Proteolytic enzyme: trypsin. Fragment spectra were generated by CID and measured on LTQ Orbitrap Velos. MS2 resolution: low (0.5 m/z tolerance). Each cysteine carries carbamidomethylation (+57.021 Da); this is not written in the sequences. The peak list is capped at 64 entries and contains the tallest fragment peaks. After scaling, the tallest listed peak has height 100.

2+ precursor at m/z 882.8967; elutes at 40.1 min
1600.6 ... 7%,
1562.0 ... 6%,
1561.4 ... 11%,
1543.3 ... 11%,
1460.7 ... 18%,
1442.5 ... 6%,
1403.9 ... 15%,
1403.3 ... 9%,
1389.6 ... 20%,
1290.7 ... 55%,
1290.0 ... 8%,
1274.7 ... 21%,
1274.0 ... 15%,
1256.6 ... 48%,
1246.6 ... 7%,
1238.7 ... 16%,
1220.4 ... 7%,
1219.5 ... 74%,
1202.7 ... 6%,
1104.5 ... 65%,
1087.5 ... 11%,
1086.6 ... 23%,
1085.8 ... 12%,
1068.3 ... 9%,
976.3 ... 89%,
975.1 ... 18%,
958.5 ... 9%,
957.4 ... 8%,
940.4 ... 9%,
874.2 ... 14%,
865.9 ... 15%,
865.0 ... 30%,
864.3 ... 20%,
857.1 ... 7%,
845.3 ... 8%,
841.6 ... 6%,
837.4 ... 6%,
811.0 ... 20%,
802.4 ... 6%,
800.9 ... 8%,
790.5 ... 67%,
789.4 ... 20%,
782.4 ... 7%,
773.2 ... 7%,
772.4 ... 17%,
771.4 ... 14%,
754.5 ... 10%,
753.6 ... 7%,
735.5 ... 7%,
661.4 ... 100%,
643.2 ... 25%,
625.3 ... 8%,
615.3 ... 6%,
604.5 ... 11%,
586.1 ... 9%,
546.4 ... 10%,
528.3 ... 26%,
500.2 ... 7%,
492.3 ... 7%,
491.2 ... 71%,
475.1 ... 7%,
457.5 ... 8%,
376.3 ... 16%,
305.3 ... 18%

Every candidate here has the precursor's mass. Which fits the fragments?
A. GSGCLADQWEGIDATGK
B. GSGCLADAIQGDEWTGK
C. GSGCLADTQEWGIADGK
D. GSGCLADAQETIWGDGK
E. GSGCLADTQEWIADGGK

GSGCLADQWEGIDATGK (A). A count of matched b and y ions gives 21 for A, 16 for B, 10 for C, 12 for D and 12 for E.

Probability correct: 0.99
Matched peaks:
305.3 y3
376.3 y4
475.1 b5
491.2 y5
492.3 y5 isotope
528.3 b6-H2O
546.4 b6
604.5 y6
643.2 b7-H2O
661.4 y7 or b7
771.4 b8-H2O
772.4 b8-NH3 or y8-H2O
782.4 y14++
789.4 b8
790.5 y8
811.0 y15++
874.2 prec-H2O++
957.4 b9-H2O
958.5 b9-NH3 or y9-H2O
976.3 y9
1086.6 b10-H2O or y10-H2O
1104.5 y10 or b10
1202.7 y11-NH3
1219.5 y11
1220.4 y11 isotope
1246.6 a12
1256.6 b12-H2O
1274.7 b12
1290.7 y12
1389.6 b13
1403.9 y13
1442.5 b14-H2O
1460.7 b14
1600.6 b16-H2O